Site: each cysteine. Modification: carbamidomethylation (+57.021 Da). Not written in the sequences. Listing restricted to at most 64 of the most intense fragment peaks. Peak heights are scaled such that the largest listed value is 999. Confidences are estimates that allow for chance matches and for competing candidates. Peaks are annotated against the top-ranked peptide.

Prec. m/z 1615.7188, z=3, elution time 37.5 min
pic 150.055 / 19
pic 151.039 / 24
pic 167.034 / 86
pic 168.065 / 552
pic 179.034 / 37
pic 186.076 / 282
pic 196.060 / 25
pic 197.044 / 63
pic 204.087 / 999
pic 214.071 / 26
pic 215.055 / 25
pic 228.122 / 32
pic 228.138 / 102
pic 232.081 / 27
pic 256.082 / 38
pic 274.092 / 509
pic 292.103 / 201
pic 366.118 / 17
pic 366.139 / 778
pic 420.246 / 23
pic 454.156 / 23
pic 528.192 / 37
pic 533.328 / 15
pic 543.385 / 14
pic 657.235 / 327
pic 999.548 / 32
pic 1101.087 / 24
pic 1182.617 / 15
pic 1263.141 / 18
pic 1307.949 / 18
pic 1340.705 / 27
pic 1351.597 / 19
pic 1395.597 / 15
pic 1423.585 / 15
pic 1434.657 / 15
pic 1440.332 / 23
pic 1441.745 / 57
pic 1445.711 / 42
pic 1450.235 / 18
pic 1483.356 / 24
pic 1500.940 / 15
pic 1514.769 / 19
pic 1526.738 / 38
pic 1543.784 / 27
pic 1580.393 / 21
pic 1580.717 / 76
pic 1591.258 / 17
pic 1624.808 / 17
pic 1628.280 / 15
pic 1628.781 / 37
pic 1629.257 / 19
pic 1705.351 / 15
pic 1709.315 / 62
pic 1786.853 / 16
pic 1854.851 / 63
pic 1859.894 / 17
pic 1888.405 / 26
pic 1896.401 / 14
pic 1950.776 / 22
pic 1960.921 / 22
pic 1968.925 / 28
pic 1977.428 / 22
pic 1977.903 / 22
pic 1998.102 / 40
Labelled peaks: no ion series assigned
Candidate sequences: no reliable match
Precursor neutral mass: 4844.135 Da

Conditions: Recorded for this sample: material: serum. Protease: trypsin. Which fragmentation method? HCD.